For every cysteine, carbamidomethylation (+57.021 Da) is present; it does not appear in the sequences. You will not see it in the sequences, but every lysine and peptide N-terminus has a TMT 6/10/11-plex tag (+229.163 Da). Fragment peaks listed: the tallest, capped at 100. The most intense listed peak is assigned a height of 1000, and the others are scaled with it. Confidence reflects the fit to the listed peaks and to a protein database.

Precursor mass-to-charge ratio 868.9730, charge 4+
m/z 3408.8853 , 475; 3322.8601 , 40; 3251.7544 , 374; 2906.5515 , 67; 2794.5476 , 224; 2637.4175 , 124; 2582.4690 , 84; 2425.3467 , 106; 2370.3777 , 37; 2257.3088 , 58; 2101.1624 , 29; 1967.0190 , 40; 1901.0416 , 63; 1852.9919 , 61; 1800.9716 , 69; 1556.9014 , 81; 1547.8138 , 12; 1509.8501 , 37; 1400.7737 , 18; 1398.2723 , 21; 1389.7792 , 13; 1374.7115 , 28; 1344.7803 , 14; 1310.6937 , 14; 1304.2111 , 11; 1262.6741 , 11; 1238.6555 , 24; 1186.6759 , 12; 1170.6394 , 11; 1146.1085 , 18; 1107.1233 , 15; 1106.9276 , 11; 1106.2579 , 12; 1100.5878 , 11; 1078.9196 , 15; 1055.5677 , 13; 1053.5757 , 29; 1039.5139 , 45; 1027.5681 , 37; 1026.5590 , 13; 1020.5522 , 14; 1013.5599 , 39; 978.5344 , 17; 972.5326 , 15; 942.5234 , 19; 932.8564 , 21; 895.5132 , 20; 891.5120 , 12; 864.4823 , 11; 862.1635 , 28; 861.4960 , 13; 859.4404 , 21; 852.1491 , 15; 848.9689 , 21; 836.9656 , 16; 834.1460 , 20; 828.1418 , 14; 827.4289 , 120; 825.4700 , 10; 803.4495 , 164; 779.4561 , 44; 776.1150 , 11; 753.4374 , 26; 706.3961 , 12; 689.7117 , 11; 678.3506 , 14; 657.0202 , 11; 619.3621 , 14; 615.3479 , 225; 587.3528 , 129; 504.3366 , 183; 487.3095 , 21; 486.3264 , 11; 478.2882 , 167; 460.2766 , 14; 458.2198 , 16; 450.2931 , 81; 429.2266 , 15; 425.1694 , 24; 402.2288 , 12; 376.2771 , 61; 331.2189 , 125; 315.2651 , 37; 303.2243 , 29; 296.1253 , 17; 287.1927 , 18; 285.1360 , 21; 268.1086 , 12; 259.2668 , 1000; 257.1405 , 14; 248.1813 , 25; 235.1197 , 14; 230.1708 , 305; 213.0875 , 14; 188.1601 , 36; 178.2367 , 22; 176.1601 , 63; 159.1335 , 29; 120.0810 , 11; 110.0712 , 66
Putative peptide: TFHPDM[Oxidation]EIKVEDNVLTVARPSDQK (99%)
Modified residues: oxidation on M6; Chemical formula: C144[13C]12H253N36[15N]3O47S; Calculated monoisotopic mass: 3471.8640 Da; Intensity explained: 43%; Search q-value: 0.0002; Protein's organism: Bacillus subtilis
What each peak is:
mz,ion
376.2771,y1 +K
504.3366,y2 +Q
619.3621,y3 +D
706.3961,y4 +S
803.4495,y5 +P
402.2288,y5^2
1556.9014,y12
1800.9716,y14 +ED
2257.3088,y16 +KV
2370.3777,y17 +I
331.2189,b1 +T
478.2882,b2 +F
615.3479,b3 +H
827.4289,b5 +PD
836.9656,b10^2
486.3264,y2-18
487.3095,y2-17
942.5234,y6-17
1013.5599,y7-17
2582.4690,y19-64
2794.5476,y21-64
460.2766,b2-18
1039.5139,b7-64
1509.8501,b9-64
1852.9919,b12-64
303.2243,a1
450.2931,a2
587.3528,a3
864.4823,precursor-18^4
110.0712,H immonium
120.0810,F immonium
230.1708,tag ion

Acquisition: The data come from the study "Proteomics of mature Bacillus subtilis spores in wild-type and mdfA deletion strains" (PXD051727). The sample originates from Bacillus subtilis PY79. Sample details: strain: PY79; material: mature spores; extract: high pH reversed-phase peptide fraction; fraction: 4. Digestion was done with trypsin. Mass spectrometer used: Orbitrap Fusion.